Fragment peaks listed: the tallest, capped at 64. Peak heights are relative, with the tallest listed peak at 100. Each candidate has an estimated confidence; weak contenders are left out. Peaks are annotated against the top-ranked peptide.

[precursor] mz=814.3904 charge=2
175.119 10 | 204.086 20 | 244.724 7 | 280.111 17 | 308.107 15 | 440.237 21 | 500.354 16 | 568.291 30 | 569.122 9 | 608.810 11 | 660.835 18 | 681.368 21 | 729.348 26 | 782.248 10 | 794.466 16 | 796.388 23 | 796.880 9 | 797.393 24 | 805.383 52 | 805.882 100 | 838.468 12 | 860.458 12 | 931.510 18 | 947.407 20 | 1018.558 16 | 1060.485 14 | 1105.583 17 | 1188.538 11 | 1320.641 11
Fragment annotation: 175.119 y1 +R | 440.237 y3 +HQ | 568.291 y4 +Q | 681.368 y5 +I | 794.466 y6 +L | 931.510 y7 +H | 1018.558 y8 +S | 1105.583 y9 +S | 660.835 y11 2+ +SQ | 308.107 b2 +C(cam)F | 947.407 b8 | 1060.485 b9 +I | 1188.538 b10 +Q | 608.810 y10-NH3 2+ | 280.111 a2 | 805.383 p-H2O 2+ | 805.882 p-NH3 2+
Match: C(cam)FSQSSHLIQHQR (near certain, 99%)
Modifications: carbamidomethylation on C1; Formula: C68H106N24O21S; Share of listed intensity explained: 70%; Cleavages seen: 9 of 12; Neutral mass: 1626.766 Da

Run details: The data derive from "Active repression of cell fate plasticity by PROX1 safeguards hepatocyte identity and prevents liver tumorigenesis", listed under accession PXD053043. The analysed material came from Mus musculus. Recorded for this sample: strain: C57BL/6N; extract: nuclear lysate immunoprecipitation. Proteolytic enzyme: trypsin. The instrument was Orbitrap Exploris 480, and the fragmentation method was HCD.